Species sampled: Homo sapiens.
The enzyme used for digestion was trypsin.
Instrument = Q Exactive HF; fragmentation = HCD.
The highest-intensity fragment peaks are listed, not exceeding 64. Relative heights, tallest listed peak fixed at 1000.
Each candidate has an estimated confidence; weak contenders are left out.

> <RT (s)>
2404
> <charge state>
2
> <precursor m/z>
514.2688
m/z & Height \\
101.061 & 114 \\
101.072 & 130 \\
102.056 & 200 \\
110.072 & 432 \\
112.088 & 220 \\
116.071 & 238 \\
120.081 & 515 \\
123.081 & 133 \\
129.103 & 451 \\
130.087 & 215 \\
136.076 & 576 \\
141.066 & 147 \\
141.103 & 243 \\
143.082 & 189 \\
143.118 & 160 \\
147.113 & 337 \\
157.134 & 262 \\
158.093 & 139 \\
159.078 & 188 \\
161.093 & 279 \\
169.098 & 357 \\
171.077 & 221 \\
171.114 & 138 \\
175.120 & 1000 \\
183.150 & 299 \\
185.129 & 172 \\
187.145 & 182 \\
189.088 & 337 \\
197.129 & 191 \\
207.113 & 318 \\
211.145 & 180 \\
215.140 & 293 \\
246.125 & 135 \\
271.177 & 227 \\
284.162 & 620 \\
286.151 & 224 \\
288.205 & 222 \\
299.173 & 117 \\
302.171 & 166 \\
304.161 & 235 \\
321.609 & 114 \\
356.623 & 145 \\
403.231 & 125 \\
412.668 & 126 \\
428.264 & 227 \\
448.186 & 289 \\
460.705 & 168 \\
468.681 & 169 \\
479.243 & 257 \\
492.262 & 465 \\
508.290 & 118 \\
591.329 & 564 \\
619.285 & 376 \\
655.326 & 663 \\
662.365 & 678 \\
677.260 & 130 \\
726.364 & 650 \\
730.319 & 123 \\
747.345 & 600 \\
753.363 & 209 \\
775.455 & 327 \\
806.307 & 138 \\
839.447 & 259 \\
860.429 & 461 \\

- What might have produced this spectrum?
  1) STLAYGM(ox)LR: 99%

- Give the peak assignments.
  y1+ = 175.120, y2+ = 288.205, y4+ = 492.262, y5+ = 655.326, y6+ = 726.364, y7+ = 839.447, b2+ = 189.088, b3+ = 302.171, y1-NH3+ = 158.093, y2-NH3+ = 271.177, y4-CH4SO+ = 428.264, y5-CH4SO+ = 591.329, y6-CH4SO+ = 662.365, b2-H2O+ = 171.077, b3-H2O+ = 284.162, a2+ = 161.093, imm(R-NH3) = 112.088, imm(Y) = 136.076

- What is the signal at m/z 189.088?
  The signal at m/z 189.088 corresponds to b2+, namely the first 2 residues (ST), charge 1+.

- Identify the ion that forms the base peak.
  m/z 175.120 is identified as y1+, representing the last residue (R), charge 1+.